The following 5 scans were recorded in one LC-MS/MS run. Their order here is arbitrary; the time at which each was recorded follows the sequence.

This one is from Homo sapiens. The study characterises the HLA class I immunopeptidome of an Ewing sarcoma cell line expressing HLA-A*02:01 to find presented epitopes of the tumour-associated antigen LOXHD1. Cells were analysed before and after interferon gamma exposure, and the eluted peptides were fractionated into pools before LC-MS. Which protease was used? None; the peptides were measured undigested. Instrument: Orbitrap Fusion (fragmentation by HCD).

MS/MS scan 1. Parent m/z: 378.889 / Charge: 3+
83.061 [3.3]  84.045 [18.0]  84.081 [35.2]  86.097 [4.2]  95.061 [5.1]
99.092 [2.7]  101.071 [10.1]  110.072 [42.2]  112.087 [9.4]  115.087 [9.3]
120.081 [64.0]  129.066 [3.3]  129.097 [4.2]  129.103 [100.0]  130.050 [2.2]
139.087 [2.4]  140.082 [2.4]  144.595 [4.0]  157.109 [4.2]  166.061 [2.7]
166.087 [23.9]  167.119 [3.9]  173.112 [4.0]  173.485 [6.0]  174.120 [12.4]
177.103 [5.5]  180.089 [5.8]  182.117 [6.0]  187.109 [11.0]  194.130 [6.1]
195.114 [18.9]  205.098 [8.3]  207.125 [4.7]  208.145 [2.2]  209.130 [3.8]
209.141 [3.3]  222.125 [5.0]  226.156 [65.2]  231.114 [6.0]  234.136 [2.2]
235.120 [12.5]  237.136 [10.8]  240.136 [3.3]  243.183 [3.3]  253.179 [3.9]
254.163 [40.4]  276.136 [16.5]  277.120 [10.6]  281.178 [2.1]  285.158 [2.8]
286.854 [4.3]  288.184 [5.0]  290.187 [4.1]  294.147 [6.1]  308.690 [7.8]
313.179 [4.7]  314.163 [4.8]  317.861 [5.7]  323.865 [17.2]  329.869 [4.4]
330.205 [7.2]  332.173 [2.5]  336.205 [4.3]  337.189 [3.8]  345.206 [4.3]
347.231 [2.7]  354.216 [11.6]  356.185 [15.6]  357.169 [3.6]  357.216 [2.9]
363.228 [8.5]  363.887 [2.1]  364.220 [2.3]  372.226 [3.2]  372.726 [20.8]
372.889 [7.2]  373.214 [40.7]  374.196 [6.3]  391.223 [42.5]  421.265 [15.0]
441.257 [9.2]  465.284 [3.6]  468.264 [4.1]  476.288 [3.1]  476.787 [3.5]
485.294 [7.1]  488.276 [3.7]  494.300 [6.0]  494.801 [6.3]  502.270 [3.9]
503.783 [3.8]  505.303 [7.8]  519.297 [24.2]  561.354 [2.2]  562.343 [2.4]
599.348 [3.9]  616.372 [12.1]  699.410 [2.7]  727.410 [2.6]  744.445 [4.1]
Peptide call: RPHPKPKQF (confident, 99%)
Peaks accounted for: 166.09: y1 | 294.15: y2 | 519.30: y4 | 744.45: y6 | 372.73: y6^2+ | 441.26: y7^2+ | 254.16: b2 | 391.22: b3 | 488.28: b4 | 616.37: b5 | 308.69: b5^2+ | 357.22: b6^2+ | 421.27: b7^2+ | 485.29: b8^2+ | 276.14: y2-18 | 277.12: y2-17 | 502.27: y4-17 | 237.14: b2-17 | 374.20: b3-17 | 187.11: b3-18^2+ | 599.35: b5-17 | 476.29: b8-18^2+ | 363.23: a3 | 372.89: precursor-18^3+ | 373.21: precursor-17^3+ | 207.13: internal PH-28 | 226.16: internal PK | 235.12: internal PH | 332.17: internal PHP | 354.22: internal PKQ | 84.05: immonium Q-17 | 84.08: immonium K-17 | 101.07: immonium Q | 110.07: immonium H | 112.09: immonium R-17 | 120.08: immonium F | 476.79: b8-18^2+ M+1
Recorded at 21.4 min

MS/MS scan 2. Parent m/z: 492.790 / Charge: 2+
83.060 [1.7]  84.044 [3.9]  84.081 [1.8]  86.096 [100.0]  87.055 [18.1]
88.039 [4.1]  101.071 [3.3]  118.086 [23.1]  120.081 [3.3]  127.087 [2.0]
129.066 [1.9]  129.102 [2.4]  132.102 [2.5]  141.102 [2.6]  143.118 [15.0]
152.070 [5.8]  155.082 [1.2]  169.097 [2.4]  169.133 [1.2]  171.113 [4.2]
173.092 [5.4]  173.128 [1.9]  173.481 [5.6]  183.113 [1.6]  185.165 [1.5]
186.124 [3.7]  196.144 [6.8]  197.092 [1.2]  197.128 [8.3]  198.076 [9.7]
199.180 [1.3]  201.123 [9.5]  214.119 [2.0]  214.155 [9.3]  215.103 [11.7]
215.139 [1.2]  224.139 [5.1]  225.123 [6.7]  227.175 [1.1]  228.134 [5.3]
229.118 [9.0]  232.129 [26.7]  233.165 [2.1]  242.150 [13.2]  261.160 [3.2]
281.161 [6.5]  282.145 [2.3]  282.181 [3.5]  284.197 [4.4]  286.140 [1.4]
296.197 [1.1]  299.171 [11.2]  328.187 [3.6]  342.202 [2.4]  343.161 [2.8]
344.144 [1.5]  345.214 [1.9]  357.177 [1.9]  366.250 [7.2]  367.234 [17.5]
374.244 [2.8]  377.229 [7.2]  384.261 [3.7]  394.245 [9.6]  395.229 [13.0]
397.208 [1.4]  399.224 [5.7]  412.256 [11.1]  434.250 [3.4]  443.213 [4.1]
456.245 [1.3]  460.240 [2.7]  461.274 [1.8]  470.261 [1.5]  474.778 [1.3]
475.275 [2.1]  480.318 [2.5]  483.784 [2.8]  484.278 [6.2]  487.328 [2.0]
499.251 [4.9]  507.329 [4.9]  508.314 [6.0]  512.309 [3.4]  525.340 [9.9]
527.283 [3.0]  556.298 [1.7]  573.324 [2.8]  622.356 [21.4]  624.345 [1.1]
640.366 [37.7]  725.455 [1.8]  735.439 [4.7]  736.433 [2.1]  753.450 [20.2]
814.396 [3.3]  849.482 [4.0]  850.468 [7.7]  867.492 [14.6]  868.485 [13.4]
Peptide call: QLGIIDINV (confident, 99%)
Peaks accounted for: 118.09: y1 | 232.13: y2 | 345.21: y3 | 460.24: y4 | 573.32: y5 | 242.15: b2 | 299.17: b3 | 412.26: b4 | 525.34: b5 | 640.37: b6 | 753.45: b7 | 867.49: b8 | 214.12: y2-18 | 215.10: y2-17 | 328.19: y3-17 | 443.21: y4-17 | 556.30: y5-17 | 224.14: b2-18 | 225.12: b2-17 | 281.16: b3-18 | 282.15: b3-17 | 394.25: b4-18 | 395.23: b4-17 | 507.33: b5-18 | 508.31: b5-17 | 622.36: b6-18 | 735.44: b7-18 | 849.48: b8-18 | 850.47: b8-17 | 101.07: a1 | 214.16: a2 | 384.26: a4 | 725.46: a7 | 483.78: precursor-18^2+ | 484.28: precursor-17^2+ | 143.12: internal LG-28 | 171.11: internal LG | 199.18: internal II-28 | 201.12: internal ID-28 | 227.18: internal II | 228.13: internal IN | 229.12: internal ID | 284.20: internal LGI | 342.20: internal IID | 343.16: internal DIN | 399.22: internal GIID | 456.25: internal IDIN | 84.04: immonium Q-17 | 86.10: immonium L/I | 87.06: immonium N | 88.04: immonium D
Recorded at 98.2 min

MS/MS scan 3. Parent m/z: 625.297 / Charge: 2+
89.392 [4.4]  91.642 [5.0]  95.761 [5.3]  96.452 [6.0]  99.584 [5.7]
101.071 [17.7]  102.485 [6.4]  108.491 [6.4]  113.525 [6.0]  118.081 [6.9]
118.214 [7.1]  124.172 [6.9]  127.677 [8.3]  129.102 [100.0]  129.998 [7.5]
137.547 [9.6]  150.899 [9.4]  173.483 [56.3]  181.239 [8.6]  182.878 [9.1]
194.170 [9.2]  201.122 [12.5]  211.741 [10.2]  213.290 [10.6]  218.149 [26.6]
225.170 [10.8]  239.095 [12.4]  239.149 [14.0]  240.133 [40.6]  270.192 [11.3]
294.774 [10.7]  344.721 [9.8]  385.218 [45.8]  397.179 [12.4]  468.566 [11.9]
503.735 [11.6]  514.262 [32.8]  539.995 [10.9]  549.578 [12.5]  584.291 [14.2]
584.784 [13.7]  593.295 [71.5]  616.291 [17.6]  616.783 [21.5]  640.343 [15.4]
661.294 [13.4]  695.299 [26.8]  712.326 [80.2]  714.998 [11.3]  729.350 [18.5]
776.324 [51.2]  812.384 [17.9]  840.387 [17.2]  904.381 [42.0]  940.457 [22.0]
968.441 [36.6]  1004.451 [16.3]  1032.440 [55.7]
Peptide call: RLDEM(+15.99)DQQKA (confident, 99%)
Peaks accounted for: 218.15: y2 | 270.19: b2 | 385.22: b3 | 514.26: b4 | 661.29: b5 | 776.32: b6 | 904.38: b7 | 1032.44: b8 | 201.12: y2-17 | 712.33: b6-64 | 840.39: b7-64 | 968.44: b8-64 | 593.30: precursor-64^2+ | 616.29: precursor-18^2+ | 616.78: precursor-17^2+ | 101.07: immonium Q
Recorded at 19.6 min

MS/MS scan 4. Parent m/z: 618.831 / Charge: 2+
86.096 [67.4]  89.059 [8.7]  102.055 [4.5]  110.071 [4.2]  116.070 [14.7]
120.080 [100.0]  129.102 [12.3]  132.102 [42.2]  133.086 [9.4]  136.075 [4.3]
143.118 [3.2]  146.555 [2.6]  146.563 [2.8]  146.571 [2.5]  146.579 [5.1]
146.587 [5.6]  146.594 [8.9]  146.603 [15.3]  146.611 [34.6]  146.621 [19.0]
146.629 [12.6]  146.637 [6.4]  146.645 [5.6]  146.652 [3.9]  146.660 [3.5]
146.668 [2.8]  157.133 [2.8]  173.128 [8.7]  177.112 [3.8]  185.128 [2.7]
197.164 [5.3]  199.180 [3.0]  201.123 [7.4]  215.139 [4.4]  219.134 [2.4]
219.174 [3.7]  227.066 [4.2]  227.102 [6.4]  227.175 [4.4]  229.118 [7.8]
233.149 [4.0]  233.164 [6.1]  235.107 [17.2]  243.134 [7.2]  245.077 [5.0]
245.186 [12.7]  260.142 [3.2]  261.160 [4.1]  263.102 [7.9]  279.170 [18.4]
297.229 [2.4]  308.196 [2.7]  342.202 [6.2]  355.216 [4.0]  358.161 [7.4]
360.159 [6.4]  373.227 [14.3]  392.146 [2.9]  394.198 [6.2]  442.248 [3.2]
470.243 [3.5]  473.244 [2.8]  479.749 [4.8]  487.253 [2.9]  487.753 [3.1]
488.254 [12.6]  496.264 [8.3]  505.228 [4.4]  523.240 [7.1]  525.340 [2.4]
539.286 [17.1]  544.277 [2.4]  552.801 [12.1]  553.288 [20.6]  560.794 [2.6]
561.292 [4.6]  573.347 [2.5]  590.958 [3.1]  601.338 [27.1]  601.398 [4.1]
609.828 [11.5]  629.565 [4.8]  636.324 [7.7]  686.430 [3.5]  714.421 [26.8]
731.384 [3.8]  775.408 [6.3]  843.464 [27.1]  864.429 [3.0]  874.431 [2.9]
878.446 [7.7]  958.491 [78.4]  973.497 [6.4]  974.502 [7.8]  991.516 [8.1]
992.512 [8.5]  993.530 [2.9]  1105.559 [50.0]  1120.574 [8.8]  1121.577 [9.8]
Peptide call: KMLDLLEDFL (confident, 99%)
Peaks accounted for: 132.10: y1 | 279.17: y2 | 394.20: y3 | 523.24: y4 | 636.32: y5 | 864.43: y7 | 260.14: b2 | 373.23: b3 | 488.25: b4 | 601.34: b5 | 714.42: b6 | 843.46: b7 | 958.49: b8 | 479.75: b8^2+ | 1105.56: b9 | 553.29: b9^2+ | 261.16: y2-18 | 505.23: y4-18 | 355.22: b3-18 | 470.24: b4-18 | 544.28: b9-18^2+ | 573.35: a5 | 686.43: a6 | 609.83: precursor-18^2+ | 199.18: internal LL-28 | 201.12: internal LD-28 | 215.14: internal LE-28 | 227.07: internal ED-18 | 227.18: internal LL | 229.12: internal LD | 235.11: internal DF-28 | 243.13: internal LE | 245.08: internal ED | 263.10: internal DF | 342.20: internal LDL | 358.16: internal LED | 360.16: internal MLD | 392.15: internal EDF | 473.24: internal MLDL | 86.10: immonium L/I | 102.06: immonium E | 120.08: immonium F
Recorded at 110.7 min

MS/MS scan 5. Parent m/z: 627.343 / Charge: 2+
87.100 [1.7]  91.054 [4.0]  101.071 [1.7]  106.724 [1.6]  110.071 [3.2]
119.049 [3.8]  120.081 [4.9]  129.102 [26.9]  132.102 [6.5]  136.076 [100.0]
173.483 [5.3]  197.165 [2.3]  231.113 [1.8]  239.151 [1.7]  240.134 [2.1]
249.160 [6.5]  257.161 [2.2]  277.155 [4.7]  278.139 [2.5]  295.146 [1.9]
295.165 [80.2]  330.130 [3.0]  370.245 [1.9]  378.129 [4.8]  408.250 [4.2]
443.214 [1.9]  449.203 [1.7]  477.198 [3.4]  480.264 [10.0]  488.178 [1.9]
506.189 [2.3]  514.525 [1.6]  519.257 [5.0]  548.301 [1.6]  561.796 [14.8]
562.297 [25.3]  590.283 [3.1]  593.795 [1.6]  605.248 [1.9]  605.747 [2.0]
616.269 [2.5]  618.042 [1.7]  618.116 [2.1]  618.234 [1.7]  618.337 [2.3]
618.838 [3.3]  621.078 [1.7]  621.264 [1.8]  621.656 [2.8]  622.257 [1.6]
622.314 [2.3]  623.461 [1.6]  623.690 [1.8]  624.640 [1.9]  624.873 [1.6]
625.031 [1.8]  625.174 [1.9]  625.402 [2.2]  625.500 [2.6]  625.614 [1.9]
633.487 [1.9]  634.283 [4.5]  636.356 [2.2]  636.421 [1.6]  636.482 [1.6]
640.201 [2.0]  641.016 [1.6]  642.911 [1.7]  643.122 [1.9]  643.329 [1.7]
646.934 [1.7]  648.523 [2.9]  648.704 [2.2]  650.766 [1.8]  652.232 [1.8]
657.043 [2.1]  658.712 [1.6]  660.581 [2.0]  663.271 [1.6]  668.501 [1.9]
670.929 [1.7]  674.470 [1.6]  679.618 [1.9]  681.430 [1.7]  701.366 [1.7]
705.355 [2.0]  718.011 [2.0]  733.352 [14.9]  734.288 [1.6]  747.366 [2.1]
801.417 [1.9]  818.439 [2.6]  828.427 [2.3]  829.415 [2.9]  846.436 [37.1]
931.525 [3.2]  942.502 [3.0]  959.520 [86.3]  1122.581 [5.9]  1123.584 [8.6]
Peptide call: KQFDDVLIYL (confident, 99%)
Peaks accounted for: 132.10: y1 | 295.17: y2 | 408.25: y3 | 257.16: b2 | 519.26: b4 | 634.28: b5 | 733.35: b6 | 846.44: b7 | 959.52: b8 | 480.26: b8^2+ | 1122.58: b9 | 561.80: b9^2+ | 277.16: y2-18 | 239.15: b2-18 | 240.13: b2-17 | 616.27: b5-18 | 828.43: b7-18 | 829.42: b7-17 | 942.50: b8-17 | 705.36: a6 | 818.44: a7 | 931.53: a8 | 618.34: precursor-18^2+ | 330.13: internal DDV | 378.13: internal FDD | 443.21: internal DDVL | 477.20: internal FDDV | 506.19: internal QFDD | 101.07: immonium Q | 120.08: immonium F | 136.08: immonium Y | 618.84: precursor-18^2+ M+1
Recorded at 94.5 min